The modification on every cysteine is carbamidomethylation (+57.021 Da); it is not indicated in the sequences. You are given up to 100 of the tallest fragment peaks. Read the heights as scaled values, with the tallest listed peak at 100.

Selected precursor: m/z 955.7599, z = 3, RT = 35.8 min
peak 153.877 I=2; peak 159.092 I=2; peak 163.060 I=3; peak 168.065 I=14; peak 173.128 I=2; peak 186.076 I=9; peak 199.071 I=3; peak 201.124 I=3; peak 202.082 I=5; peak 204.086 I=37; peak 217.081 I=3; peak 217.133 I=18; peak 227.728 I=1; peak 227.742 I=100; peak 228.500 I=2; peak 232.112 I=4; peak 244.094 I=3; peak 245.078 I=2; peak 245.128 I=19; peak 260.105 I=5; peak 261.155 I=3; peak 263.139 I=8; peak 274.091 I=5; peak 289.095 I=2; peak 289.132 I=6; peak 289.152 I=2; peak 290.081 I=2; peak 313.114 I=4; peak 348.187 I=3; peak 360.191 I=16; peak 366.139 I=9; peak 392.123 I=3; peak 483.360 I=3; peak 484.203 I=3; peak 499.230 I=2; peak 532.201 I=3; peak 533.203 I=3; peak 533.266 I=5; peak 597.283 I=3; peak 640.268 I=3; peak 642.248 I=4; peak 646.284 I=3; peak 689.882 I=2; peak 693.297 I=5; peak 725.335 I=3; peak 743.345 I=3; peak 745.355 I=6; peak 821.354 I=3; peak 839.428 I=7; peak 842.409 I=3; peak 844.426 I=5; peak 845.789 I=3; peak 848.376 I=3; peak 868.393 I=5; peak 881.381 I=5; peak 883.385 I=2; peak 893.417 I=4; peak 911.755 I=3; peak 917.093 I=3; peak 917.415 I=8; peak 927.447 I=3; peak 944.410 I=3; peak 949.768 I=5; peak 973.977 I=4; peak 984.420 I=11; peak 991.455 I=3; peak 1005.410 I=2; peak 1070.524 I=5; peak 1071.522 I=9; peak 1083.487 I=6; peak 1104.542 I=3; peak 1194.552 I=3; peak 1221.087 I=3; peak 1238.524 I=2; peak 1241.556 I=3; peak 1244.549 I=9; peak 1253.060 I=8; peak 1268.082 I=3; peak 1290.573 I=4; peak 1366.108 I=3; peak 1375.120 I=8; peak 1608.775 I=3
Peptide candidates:
1. IDGDTIMFSNVQESSSAVYQCNASNK [probable]
Mods: only the fixed ones | Precursor mass error: -0.5 ppm | Bonds covered: 9 of 25 | Residues the ladder does not order: I1-G3, D4-S15, S16-A17, N22-A23, N25-K26
Peak assignments: y8+ at 984.420; y9+ at 1083.487; y6+ at 693.297; y5+ at 533.266; y23++ at 1290.573; y2+ at 261.155; y7+ at 821.354; y3+ at 348.187; y11+ at 1241.556; b6-H2O+ at 597.283; a2+ at 201.124; b5-H2O+ at 484.203

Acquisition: The peptides result from digestion with trypsin. The experiment used HCD for fragmentation.